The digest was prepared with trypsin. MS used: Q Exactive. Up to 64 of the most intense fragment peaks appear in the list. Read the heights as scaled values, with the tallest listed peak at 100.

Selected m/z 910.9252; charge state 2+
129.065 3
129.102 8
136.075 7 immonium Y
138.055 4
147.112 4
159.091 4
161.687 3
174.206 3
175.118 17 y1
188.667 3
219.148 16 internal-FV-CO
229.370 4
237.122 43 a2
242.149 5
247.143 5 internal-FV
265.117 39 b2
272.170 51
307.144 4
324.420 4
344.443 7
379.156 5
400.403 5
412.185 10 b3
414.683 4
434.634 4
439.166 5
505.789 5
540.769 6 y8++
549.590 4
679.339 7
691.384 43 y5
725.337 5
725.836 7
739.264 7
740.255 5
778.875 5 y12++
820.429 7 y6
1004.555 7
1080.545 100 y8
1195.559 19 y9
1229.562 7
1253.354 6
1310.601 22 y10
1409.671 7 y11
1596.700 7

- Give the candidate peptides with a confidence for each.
  TYFVDDPYEPYQKR, probability 99%

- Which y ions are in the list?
  y1, y5, y6, y8, y9, y10, y11 and y12.

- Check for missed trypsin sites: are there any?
  Yes, 1: after K13.

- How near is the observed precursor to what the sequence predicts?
  The theoretical value, m/z 910.9281, yields a relative error of -3.2 ppm.